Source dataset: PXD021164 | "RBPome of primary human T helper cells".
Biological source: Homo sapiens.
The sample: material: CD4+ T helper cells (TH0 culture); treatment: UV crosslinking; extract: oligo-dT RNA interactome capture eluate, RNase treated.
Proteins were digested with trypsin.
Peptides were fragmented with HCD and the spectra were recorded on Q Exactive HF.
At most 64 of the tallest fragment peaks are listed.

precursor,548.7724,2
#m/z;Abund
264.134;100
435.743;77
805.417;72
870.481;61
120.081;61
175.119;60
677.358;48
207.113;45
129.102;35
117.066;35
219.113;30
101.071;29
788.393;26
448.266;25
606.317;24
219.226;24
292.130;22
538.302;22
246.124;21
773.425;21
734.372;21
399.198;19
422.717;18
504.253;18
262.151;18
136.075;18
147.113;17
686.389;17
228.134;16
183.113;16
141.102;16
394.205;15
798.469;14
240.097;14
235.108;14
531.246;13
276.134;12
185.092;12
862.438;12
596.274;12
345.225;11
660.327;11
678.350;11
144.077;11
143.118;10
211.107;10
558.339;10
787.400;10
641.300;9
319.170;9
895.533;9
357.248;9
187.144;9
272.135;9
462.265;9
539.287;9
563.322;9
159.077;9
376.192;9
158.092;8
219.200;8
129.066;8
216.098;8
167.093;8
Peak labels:
mz,ion
101.071,imm Q
117.066,a1
120.081,imm F
158.092,y1-17
175.119,y1
262.151,y2
264.134,a2
292.130,b2
394.205,y7-18^2
462.265,y4
660.327,y6-17
677.358,y6
787.400,y7-18
788.393,y7-17
805.417,y7
ID: (+57.02)-SFQQSSLSR, possible, 55%
Precursor neutral mass: 1095.530 Da